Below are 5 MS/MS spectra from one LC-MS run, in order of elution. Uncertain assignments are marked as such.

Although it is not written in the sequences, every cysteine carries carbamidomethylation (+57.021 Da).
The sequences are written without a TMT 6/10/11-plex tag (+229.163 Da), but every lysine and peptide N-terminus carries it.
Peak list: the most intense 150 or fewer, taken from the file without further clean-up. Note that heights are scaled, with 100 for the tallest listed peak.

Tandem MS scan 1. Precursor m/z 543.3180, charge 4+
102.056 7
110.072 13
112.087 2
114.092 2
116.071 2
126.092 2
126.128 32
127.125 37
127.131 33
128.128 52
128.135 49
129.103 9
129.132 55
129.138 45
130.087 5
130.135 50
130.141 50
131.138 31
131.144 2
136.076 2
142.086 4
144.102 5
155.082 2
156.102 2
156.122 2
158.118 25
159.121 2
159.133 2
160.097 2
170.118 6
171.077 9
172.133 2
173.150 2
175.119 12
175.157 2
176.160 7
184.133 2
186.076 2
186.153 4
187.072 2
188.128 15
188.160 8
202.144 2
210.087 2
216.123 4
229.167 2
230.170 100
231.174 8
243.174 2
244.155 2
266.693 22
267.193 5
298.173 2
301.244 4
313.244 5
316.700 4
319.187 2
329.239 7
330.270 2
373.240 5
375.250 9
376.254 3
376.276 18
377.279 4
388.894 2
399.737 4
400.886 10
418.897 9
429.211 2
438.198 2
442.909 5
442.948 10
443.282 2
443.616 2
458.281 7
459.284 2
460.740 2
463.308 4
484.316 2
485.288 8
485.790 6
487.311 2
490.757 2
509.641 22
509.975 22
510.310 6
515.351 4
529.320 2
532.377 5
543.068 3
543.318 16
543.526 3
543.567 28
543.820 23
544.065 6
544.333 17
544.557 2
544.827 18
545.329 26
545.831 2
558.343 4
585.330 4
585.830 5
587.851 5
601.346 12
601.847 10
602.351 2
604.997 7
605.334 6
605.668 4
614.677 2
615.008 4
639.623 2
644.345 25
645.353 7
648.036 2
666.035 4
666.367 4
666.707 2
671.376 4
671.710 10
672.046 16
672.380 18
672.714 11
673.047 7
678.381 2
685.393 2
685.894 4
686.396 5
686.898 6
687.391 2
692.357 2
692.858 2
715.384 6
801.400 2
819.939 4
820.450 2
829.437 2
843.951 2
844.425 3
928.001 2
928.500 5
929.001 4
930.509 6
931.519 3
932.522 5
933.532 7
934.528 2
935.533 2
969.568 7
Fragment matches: 376.276 y1 +K; 532.377 y2 +R; 266.693 y2^2; 969.568 y7; 485.288 y7^2; 442.948 y8^3 +K; 509.641 y10^3 +AE; 614.677 y13^3 +EAD; 329.239 b1 +V; 458.281 b2 +E; 529.320 b3 +A; 644.345 b4 +D; 715.384 b5 +A; 844.425 b6 +E; 601.346 b7^2 +K; 678.381 b9^2 +PG; 819.939 b12^2 +PAD; 515.351 y2-NH3; 399.737 y5-NH3^2; 301.244 a1; 687.391 a5; 543.318 p^4; 438.198 internal PGPAD; 558.343 internal AEK; 102.056 imm E; 112.087 imm R-NH3; 230.170 whole tag; 126.128 reporter; 127.125 reporter; 127.131 reporter; 128.128 reporter; 128.135 reporter; 129.132 reporter; 129.138 reporter; 130.135 reporter; 130.141 reporter; 131.138 reporter; 131.144 reporter; 231.174 whole tag isotope; 267.193 y2^2 isotope; 377.279 y1 isotope; 443.282 y8^3 isotope; 443.616 y8^3 2nd isotope; 459.284 b2 isotope; 485.790 y7^2 isotope; 509.975 y10^3 isotope; 510.310 y10^3 2nd isotope; 543.567 p^4 isotope; 543.820 p^4 2nd isotope; 544.065 p^4 3rd isotope; 601.847 b7^2 isotope; 602.351 b7^2 2nd isotope; 615.008 y13^3 isotope; 645.353 b4 isotope
Best hit: VEADAEKPGPADRK (99%)
Protein: Rho guanine nucleotide exchange factor 1 (Arhgef1, Q61210)
Organism: Mus musculus

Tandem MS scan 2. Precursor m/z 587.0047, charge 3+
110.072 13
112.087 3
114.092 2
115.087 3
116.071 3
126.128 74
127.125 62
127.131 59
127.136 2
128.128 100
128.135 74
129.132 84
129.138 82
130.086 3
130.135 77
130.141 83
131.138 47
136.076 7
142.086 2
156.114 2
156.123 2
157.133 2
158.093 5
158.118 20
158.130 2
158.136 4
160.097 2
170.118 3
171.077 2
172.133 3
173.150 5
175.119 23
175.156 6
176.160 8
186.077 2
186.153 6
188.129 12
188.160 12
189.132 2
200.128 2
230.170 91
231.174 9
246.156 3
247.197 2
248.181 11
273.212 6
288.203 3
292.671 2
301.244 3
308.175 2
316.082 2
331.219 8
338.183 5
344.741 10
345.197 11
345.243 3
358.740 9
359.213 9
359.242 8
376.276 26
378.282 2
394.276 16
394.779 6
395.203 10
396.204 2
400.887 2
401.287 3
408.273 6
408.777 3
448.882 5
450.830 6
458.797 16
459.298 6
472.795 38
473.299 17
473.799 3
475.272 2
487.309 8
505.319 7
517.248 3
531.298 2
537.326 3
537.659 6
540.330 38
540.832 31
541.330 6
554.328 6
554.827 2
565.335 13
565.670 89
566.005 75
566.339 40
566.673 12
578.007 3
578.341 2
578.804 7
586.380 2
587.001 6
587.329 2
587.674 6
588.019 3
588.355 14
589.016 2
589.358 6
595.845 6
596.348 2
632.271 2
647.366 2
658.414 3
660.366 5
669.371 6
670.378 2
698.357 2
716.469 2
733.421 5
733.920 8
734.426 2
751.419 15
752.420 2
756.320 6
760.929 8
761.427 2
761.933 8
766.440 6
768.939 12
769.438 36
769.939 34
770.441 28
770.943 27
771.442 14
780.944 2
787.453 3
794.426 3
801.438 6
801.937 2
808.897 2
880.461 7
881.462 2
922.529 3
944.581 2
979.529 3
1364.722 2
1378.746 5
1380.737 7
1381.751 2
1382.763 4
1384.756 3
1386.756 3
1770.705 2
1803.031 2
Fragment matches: 376.276 y1 +K; 505.319 y2 +E; 359.213 b1 +E; 716.469 b2 +K; 358.740 b2^2; 408.273 b3^2 +V; 944.581 b4 +E; 472.795 b4^2; 554.328 b5^2 +Y; 487.309 y2-H2O; 588.355 y3-CH4SO; 751.419 y4-CH4SO; 880.461 y5-CH4SO; 979.529 y6-CH4SO; 331.219 a1; 565.670 p-CH4SO^3; 587.001 p^3; 136.076 imm Y; 230.170 whole tag; 126.128 reporter; 127.125 reporter; 127.131 reporter; 127.136 reporter; 128.128 reporter; 128.135 reporter; 129.132 reporter; 129.138 reporter; 130.135 reporter; 130.141 reporter; 131.138 reporter; 231.174 whole tag isotope; 359.242 b2^2 isotope; 408.777 b3^2 isotope; 473.299 b4^2 isotope; 473.799 b4^2 2nd isotope; 554.827 b5^2 isotope; 566.005 p-CH4SO^3 isotope; 566.339 p-CH4SO^3 2nd isotope; 566.673 p-CH4SO^3 3rd isotope; 589.358 y3-CH4SO isotope; 752.420 y4-CH4SO isotope; 881.462 y5-CH4SO isotope
Best hit: EKVEYM[+15.9949]EK (85%)
Protein: Merlin (Nf2, P46662)
Organism: Mus musculus

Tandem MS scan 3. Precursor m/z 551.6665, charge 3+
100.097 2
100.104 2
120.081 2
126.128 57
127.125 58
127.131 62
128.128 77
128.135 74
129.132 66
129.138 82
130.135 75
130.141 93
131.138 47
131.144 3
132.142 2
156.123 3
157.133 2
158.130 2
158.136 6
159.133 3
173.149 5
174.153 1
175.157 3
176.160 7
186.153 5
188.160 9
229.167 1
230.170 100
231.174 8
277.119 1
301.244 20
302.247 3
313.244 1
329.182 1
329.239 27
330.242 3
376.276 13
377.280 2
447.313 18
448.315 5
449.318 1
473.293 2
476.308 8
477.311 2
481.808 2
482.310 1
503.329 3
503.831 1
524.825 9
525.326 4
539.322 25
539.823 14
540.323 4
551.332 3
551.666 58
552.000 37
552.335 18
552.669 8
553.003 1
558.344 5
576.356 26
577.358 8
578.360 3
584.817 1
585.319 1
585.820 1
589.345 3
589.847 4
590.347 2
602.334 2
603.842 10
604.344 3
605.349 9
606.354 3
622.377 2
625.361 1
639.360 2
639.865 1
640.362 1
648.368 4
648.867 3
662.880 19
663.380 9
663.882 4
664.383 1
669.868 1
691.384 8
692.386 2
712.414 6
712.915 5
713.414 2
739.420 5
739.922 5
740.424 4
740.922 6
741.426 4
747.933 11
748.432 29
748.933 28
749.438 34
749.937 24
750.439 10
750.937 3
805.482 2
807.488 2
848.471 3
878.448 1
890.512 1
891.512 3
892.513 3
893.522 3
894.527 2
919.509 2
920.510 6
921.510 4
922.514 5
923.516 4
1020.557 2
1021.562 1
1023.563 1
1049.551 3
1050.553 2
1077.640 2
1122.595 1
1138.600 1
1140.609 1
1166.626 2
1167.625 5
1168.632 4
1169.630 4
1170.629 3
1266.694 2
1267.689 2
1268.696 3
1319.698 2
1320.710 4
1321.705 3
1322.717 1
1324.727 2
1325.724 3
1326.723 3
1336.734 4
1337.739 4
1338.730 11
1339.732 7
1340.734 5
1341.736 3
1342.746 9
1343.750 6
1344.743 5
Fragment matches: 376.276 y1 +K; 447.313 y2 +A; 576.356 y3 +E; 691.384 y4 +D; 524.825 y5^2 +K; 589.345 y6^2 +E; 662.880 y7^2 +F; 329.239 b1 +V; 476.308 b2 +F; 605.349 b3 +E; 481.808 b4^2 +K; 1077.640 b5 +D; 539.322 b5^2; 603.842 b6^2 +E; 639.360 b7^2 +A; 558.344 y3-H2O; 473.293 b4-NH3^2; 301.244 a1; 551.666 p^3; 602.334 internal EKD; 120.081 imm F; 230.170 whole tag; 126.128 reporter; 127.125 reporter; 127.131 reporter; 128.128 reporter; 128.135 reporter; 129.132 reporter; 129.138 reporter; 130.135 reporter; 130.141 reporter; 131.138 reporter; 131.144 reporter; 132.142 reporter isotope; 231.174 whole tag isotope; 302.247 a1 isotope; 330.242 b1 isotope; 377.280 y1 isotope; 448.315 y2 isotope; 449.318 y2 2nd isotope; 477.311 b2 isotope; 482.310 b4^2 isotope; 525.326 y5^2 isotope; 539.823 b5^2 isotope; 540.323 b5^2 2nd isotope; 552.000 p^3 isotope; 552.335 p^3 2nd isotope; 552.669 p^3 3rd isotope; 577.358 y3 isotope; 578.360 y3 2nd isotope; 589.847 y6^2 isotope; 590.347 y6^2 2nd isotope; 604.344 b6^2 isotope; 606.354 b3 isotope; 639.865 b7^2 isotope; 640.362 b7^2 2nd isotope; 663.380 y7^2 isotope; 663.882 y7^2 2nd isotope; 664.383 y7^2 3rd isotope; 692.386 y4 isotope
Best hit: VFEKDEAK (99%)
Protein: Titin (Ttn, A2ASS6)
Organism: Mus musculus

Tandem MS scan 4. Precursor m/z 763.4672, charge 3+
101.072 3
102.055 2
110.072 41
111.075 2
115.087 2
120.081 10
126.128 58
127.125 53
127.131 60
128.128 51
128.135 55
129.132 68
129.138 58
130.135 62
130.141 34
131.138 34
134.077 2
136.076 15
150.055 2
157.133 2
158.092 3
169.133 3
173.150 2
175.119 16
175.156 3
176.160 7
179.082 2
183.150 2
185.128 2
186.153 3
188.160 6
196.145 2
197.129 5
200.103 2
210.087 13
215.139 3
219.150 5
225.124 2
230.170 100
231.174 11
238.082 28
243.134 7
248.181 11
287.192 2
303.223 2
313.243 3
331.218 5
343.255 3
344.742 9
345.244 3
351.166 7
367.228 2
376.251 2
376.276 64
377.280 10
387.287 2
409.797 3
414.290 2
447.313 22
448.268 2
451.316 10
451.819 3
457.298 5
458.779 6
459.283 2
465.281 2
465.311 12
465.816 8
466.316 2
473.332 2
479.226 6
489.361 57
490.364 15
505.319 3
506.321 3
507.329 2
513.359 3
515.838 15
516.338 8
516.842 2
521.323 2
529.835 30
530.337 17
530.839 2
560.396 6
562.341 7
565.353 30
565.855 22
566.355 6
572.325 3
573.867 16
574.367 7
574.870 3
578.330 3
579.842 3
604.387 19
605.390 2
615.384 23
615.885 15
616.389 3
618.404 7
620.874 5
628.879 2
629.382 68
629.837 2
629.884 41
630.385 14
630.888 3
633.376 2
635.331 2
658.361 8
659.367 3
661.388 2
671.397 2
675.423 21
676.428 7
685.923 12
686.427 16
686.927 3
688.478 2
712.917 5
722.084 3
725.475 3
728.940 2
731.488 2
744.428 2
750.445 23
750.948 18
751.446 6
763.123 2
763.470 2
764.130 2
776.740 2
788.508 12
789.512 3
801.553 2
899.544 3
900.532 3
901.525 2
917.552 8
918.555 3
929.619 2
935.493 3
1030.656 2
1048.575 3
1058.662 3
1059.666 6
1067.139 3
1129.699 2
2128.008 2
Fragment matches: 376.276 y1 +K; 489.361 y2 +I; 604.387 y3 +D; 675.423 y4 +A; 788.508 y5 +L; 917.552 y6 +E; 331.218 b1 +T; 688.478 b2 +K; 344.742 b2^2; 801.553 b3 +L; 929.619 b4 +Q; 465.311 b4^2; 1058.662 b5 +E; 529.835 b5^2; 1129.699 b6 +A; 565.353 b6^2; 629.382 b7^2 +Q; 685.923 b8^2 +L; 750.445 b9^2 +E; 899.544 y6-H2O; 900.532 y6-NH3; 521.323 b5-NH3^2; 620.874 b7-NH3^2; 303.223 a1; 157.133 internal LA-CO; 185.128 internal LA; 200.103 internal AQ; 215.139 internal LE-CO; 225.124 internal LE-H2O; 243.134 internal LE; 101.072 imm Q; 102.055 imm E; 230.170 whole tag; 126.128 reporter; 127.125 reporter; 127.131 reporter; 128.128 reporter; 128.135 reporter; 129.132 reporter; 129.138 reporter; 130.135 reporter; 130.141 reporter; 131.138 reporter; 231.174 whole tag isotope; 345.244 b2^2 isotope; 377.280 y1 isotope; 465.816 b4^2 isotope; 466.316 b4^2 2nd isotope; 490.364 y2 isotope; 530.337 b5^2 isotope; 530.839 b5^2 2nd isotope; 565.855 b6^2 isotope; 566.355 b6^2 2nd isotope; 605.390 y3 isotope; 629.884 b7^2 isotope; 630.385 b7^2 2nd isotope; 630.888 b7^2 3rd isotope; 676.428 y4 isotope; 686.427 b8^2 isotope; 686.927 b8^2 2nd isotope; 750.948 b9^2 isotope; 751.446 b9^2 2nd isotope; 789.512 y5 isotope; 918.555 y6 isotope; 1059.666 b5 isotope
Best hit: TKLQEAQLELADIK at M+1 (90%)

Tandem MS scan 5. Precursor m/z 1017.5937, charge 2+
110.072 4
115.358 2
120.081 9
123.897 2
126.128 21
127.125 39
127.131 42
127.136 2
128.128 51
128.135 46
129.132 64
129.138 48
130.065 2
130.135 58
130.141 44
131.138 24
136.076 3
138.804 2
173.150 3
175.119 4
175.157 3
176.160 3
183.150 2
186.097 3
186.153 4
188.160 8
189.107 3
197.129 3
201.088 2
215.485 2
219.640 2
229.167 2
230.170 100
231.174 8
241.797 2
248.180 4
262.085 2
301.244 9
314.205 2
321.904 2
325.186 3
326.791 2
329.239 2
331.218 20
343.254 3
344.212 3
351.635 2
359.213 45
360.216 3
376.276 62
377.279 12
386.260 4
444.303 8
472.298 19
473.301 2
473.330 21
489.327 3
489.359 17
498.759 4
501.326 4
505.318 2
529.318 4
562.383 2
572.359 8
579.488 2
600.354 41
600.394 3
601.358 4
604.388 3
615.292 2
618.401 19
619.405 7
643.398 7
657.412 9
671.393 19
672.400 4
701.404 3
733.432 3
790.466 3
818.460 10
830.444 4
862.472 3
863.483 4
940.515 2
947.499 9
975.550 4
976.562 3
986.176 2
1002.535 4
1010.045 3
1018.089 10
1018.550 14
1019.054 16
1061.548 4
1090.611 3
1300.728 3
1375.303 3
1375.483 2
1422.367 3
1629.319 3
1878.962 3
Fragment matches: none
Best hit: unknown

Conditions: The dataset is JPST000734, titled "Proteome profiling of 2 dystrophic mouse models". Sample: Mus musculus. The protease here was trypsin. Fragmentation by HCD; spectra measured on Q Exactive.